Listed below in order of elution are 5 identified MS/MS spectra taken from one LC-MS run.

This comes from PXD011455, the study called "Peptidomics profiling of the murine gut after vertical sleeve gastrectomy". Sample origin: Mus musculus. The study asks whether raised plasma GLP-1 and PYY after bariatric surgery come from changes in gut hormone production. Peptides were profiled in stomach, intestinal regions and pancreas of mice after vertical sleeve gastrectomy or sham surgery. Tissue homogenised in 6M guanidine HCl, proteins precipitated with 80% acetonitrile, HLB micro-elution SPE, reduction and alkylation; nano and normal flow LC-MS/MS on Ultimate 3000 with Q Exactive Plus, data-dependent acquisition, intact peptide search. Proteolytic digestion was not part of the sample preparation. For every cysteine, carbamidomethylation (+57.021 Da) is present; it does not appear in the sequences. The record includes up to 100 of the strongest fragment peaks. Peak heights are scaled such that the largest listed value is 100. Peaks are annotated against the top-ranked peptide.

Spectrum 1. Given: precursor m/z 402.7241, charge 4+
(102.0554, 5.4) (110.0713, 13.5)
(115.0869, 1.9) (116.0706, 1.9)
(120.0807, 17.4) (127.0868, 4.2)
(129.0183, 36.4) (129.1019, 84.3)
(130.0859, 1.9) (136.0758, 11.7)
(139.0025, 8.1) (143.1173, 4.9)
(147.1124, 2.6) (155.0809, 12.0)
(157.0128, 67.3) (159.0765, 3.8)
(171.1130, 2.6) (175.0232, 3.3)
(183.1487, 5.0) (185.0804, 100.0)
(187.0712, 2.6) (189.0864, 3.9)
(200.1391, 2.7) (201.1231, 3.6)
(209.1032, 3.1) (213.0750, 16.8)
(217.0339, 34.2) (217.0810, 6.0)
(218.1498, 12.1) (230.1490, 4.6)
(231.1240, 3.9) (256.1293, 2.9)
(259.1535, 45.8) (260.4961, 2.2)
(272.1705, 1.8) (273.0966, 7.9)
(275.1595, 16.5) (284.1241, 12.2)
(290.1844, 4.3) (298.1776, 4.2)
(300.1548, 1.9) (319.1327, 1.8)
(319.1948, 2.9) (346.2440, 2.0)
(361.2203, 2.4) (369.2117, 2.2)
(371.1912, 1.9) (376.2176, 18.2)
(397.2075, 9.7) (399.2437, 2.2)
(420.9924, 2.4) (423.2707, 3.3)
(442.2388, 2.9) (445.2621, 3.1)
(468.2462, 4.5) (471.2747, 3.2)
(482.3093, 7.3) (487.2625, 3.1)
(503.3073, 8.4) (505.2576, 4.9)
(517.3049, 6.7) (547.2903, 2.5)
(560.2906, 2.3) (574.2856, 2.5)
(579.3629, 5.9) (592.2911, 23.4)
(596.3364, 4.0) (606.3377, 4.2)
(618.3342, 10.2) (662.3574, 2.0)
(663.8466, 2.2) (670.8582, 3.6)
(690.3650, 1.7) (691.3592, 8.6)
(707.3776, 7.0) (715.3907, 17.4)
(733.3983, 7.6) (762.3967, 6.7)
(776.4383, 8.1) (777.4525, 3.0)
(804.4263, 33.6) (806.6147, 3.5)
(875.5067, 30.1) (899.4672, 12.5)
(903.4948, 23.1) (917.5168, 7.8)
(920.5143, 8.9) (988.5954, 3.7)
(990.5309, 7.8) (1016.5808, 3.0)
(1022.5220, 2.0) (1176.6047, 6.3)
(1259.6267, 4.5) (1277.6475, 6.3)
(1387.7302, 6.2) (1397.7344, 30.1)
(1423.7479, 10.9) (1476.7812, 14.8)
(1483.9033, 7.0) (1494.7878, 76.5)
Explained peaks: Imm-E = 102.0554 | Imm-H = 110.0713 | a2 = 183.1487 | y2-H2O = 200.1391 | y2-NH3 = 201.1231 | y2 = 218.1498 | int. PGE = 284.1241 | int. GEL = 300.1548 | y3 = 319.1948 | a4 = 369.2117 | int. GELA = 371.1912 | y4 = 376.2176 | b4 = 397.2075 | int. PGELA = 468.2462 | y5 = 505.2576 | y6-H2O = 574.2856 | y6 = 592.2911 | int. PGELAK = 596.3364 | y12 2+ = 606.3377 | y13 2+ = 670.8582 | y14-H2O 2+ = 690.3650 | y7 = 691.3592 | y8 = 762.3967 | b9 = 917.5168 | a10 = 988.5954 | b10 = 1016.5808 | y14 = 1397.7344 | y15-H2O = 1476.7812 | y15 = 1494.7878
Proposed peptides:
1. LPGELAKHAVSEGTKA (confidence 0.99)
Theoretical neutral mass: 1606.8679 Da

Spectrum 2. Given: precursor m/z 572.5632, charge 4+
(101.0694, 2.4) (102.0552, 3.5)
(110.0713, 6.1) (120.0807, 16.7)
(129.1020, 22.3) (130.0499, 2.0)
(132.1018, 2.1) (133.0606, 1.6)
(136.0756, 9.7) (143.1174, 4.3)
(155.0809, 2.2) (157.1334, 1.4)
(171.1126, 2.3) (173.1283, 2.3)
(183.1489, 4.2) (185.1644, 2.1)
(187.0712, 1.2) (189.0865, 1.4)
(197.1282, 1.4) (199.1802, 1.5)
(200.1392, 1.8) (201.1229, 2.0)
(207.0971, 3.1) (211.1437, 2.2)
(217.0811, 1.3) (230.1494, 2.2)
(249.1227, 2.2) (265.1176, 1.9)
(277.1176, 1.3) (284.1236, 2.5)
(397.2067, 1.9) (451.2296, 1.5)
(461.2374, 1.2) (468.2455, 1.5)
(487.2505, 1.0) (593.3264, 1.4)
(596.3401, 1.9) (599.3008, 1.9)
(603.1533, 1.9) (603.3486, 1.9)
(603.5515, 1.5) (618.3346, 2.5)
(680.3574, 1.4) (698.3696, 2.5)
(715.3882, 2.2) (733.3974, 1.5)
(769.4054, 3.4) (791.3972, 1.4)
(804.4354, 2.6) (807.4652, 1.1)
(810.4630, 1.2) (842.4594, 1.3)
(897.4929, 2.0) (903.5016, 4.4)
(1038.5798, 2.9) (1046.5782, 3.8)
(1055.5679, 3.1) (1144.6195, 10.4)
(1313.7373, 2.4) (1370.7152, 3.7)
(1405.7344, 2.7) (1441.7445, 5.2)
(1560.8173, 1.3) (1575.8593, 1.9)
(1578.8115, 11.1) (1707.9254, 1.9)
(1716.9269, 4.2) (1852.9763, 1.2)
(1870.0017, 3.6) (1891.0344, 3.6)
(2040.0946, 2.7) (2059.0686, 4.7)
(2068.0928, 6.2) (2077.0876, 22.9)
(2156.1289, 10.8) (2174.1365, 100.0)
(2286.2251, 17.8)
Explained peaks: Imm-E = 102.0552 | Imm-H = 110.0713 | Imm-Y = 136.0756 | int. AV-CO = 143.1174 | int. PG = 155.0809 | int. AV = 171.1126 | int. VT-CO = 173.1283 | a2 = 183.1489 | int. GE = 187.0712 | y2-H2O = 189.0865 | int. AK = 200.1392 | int. VT = 201.1229 | y2 = 207.0971 | b2 = 211.1437 | int. SE = 217.0811 | int. TK = 230.1494 | int. YT = 265.1176 | int. PGE = 284.1236 | b4 = 397.2067 | int. PGELA = 468.2455 | int. PGELAK = 596.3401 | y5 = 599.3008 | y6-H2O = 680.3574 | y6 = 698.3696 | y7 = 769.4054 | y8 = 897.4929 | y10 = 1055.5679 | y13 = 1370.7152 | y14 = 1441.7445 | y15 = 1578.8115 | y18 = 1891.0344 | y20-H2O = 2059.0686 | y20 = 2077.0876 | y21-H2O = 2156.1289 | y21 = 2174.1365
Proposed peptides:
1. LPGELAKHAVSEGTKAVTKYTS (confidence 0.99)
Theoretical neutral mass: 2286.2220 Da

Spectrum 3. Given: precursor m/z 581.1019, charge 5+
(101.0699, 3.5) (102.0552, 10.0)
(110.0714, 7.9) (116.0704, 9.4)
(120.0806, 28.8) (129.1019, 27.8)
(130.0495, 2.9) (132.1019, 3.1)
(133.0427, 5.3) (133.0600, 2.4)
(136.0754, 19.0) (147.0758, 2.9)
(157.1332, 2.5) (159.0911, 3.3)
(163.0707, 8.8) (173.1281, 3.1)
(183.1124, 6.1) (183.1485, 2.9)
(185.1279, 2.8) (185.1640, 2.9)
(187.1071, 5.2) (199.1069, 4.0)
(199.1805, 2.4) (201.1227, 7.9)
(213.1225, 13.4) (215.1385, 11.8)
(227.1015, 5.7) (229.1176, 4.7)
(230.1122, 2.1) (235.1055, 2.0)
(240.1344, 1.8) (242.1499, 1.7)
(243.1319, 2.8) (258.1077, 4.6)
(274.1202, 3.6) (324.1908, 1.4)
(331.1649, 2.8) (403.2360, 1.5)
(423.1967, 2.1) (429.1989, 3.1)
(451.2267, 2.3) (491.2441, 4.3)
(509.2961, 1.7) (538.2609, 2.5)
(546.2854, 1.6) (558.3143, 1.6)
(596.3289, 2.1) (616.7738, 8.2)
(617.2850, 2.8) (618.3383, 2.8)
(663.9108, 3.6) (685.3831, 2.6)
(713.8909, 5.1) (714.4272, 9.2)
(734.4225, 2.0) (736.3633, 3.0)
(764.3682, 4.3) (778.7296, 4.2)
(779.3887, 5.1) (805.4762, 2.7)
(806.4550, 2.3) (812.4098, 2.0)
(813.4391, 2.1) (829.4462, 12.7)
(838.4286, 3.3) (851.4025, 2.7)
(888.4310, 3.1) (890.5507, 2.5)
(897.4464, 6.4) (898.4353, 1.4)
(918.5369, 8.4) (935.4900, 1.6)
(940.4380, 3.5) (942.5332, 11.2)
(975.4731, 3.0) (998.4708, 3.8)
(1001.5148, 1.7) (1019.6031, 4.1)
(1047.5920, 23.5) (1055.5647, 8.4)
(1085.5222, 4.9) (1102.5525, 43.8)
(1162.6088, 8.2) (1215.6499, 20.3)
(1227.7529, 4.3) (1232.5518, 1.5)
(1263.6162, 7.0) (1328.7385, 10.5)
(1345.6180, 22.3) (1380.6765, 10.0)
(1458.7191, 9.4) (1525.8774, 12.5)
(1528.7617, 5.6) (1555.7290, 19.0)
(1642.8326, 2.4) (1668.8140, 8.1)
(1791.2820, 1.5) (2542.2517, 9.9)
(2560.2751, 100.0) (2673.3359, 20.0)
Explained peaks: Imm-Q = 101.0699 | a1 = 102.0552 | Imm-C(cam) = 133.0427 | Imm-Y = 136.0754 | int. PE-CO = 199.1069 | a2 = 201.1227 | y2 = 215.1385 | int. PE = 227.1015 | b2 = 229.1176 | int. EL = 243.1319 | int. LC = 274.1202 | b3-H2O = 324.1908 | y6 = 714.4272 | y19 3+ = 778.7296 | y7 = 829.4462 | y8 = 942.5332 | y16-H2O 2+ = 1001.5148 | y9-NH3 = 1085.5222 | y9 = 1102.5525 | y10 = 1215.6499 | b11-H2O = 1263.6162 | y11 = 1328.7385 | b13-H2O = 1555.7290 | b14-H2O = 1668.8140 | b21-NH3 = 2542.2517 | y21 = 2560.2751 | y22 = 2673.3359
Proposed peptides:
1. EVLPEKADRDQYELLCLDNTRKPV (confidence 0.90)
Theoretical neutral mass: 2900.4702 Da

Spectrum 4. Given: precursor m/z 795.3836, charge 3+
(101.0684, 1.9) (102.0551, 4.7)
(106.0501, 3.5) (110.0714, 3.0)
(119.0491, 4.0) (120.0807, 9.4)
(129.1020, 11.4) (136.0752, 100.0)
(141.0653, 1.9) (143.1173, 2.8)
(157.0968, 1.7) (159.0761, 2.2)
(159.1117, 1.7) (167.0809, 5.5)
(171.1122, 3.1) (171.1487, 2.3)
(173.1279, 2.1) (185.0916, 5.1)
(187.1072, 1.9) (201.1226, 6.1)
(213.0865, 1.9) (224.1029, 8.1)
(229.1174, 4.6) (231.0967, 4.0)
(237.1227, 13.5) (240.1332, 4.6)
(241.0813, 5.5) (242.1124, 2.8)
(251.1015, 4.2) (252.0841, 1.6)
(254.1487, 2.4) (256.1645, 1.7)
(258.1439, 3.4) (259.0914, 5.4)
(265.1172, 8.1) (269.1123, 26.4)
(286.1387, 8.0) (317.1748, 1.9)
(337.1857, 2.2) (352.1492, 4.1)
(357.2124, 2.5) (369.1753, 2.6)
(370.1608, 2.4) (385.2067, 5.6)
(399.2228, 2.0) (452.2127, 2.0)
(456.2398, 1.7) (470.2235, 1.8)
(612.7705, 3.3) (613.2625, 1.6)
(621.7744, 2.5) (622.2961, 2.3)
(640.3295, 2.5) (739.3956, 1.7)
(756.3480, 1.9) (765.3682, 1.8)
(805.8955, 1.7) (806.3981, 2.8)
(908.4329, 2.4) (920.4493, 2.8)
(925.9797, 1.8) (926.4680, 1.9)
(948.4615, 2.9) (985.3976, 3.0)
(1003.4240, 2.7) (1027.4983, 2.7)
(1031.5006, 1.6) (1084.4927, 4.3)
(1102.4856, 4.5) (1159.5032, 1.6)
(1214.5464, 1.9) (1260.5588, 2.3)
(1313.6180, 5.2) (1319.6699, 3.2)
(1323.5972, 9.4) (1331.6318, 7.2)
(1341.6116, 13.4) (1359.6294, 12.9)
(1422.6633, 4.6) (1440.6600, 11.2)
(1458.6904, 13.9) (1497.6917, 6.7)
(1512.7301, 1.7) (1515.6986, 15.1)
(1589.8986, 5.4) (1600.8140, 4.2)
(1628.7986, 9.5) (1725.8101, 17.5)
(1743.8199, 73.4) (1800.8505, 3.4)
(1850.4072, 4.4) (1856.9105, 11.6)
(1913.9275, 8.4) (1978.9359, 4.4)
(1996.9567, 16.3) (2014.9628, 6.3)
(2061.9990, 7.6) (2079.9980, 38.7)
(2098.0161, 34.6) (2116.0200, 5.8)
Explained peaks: a1 = 102.0551 | y1 = 106.0501 | int. VG-CO = 129.1020 | Imm-Y = 136.0752 | int. GT-H2O = 141.0653 | int. GI-CO = 143.1173 | int. VG = 157.0968 | int. GT = 159.0761 | int. GI = 171.1122 | int. TV-CO = 173.1279 | int. TV = 201.1226 | int. ID = 229.1174 | a2 = 231.0967 | int. TY-CO = 237.1227 | int. KE-H2O = 240.1332 | b2-H2O = 241.0813 | y2-H2O = 251.1015 | int. VVG = 256.1645 | int. KE = 258.1439 | b2 = 259.0914 | int. TY = 265.1172 | y2 = 269.1123 | int. GID = 286.1387 | y3-H2O = 352.1492 | int. VGTV = 357.2124 | y3 = 370.1608 | int. VGID = 385.2067 | int. GIDL = 399.2228 | b11-H2O 2+ = 621.7744 | y7 = 756.3480 | b15-H2O 2+ = 805.8955 | b15-NH3 2+ = 806.3981 | y9-H2O = 908.4329 | b17-NH3 2+ = 920.4493 | b18-H2O 2+ = 948.4615 | b8-H2O = 985.3976 | b8 = 1003.4240 | b9-H2O = 1084.4927 | b9 = 1102.4856 | b10 = 1159.5032 | b11 = 1260.5588 | a12 = 1331.6318 | b12-H2O = 1341.6116 | b12 = 1359.6294 | b13-H2O = 1440.6600 | b13 = 1458.6904 | b14-H2O = 1497.6917 | b14 = 1515.6986 | b15 = 1628.7986 | b16-H2O = 1725.8101 | b16 = 1743.8199 | b17 = 1856.9105 | b18 = 1913.9275 | b19-H2O = 1996.9567 | b19 = 2014.9628 | b20-H2O = 2098.0161 | b20 = 2116.0200
Proposed peptides:
1. EEEDKKEDVGTVVGIDLGTTYS (confidence 0.99)
Theoretical neutral mass: 2383.1278 Da

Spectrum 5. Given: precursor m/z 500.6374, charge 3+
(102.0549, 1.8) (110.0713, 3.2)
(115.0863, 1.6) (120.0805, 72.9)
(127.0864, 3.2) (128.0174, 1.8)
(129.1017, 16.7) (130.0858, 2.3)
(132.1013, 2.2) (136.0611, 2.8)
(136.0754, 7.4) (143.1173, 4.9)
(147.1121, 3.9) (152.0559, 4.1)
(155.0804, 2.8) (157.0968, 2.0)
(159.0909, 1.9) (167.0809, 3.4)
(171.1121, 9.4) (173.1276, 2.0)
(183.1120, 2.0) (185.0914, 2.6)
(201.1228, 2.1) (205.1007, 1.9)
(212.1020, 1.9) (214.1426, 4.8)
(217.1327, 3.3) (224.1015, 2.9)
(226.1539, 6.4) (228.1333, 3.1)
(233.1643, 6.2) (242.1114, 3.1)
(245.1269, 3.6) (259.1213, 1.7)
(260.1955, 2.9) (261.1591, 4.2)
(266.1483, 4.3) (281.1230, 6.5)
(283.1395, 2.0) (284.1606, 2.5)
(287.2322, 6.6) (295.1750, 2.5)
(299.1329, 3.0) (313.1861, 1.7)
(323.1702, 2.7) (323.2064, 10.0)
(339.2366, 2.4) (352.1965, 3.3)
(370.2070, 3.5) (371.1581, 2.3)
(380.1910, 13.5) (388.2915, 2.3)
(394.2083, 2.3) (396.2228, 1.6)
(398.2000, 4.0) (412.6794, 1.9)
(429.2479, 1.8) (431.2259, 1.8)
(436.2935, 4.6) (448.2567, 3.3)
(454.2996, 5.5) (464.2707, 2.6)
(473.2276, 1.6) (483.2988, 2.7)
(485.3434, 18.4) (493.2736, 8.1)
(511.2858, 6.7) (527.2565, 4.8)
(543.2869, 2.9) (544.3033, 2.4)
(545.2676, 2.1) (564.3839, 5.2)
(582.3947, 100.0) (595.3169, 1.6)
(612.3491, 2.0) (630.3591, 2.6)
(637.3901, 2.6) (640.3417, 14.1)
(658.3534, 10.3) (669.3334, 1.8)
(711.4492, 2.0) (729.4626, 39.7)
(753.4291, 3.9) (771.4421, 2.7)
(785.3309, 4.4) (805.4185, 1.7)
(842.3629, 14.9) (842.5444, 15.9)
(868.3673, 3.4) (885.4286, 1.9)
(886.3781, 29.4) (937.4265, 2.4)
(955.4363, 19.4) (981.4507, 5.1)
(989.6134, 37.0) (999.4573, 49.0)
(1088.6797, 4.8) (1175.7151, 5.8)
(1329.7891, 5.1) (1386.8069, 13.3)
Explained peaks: Imm-F = 120.0805 | int. GP-CO = 127.0864 | y1-H2O = 129.1017 | y1-NH3 = 130.0858 | a2 = 143.1173 | y1 = 147.1121 | int. GP = 155.0804 | int. PS-CO = 157.0968 | int. PS-H2O = 167.0809 | b2 = 171.1121 | int. PS = 185.0914 | int. GGP = 212.1020 | int. FP-CO = 217.1327 | int. GPS-H2O = 224.1015 | int. PK = 226.1539 | b3 = 228.1333 | int. FI-CO = 233.1643 | int. GPS = 242.1114 | int. FP = 245.1269 | y2 = 260.1955 | int. FI = 261.1591 | int. PSV-H2O = 266.1483 | int. PSV = 284.1606 | int. GGPS = 299.1329 | int. PPK = 323.2064 | int. PKI = 339.2366 | y3 = 388.2915 | b5-H2O = 394.2083 | int. PSVF = 431.2259 | int. PPKI = 436.2935 | y4 = 485.3434 | b6-H2O = 493.2736 | b6 = 511.2858 | y5 = 582.3947 | a7 = 630.3591 | b7-H2O = 640.3417 | b7 = 658.3534 | y6 = 729.4626 | b8-H2O = 753.4291 | b8 = 771.4421 | y7 = 842.5444 | y8 = 989.6134 | y9 = 1088.6797 | y10 = 1175.7151 | y12 = 1329.7891 | y13 = 1386.8069
Proposed peptides:
1. LGGPSVFIFPPKIK (confidence 0.99)
Theoretical neutral mass: 1498.8912 Da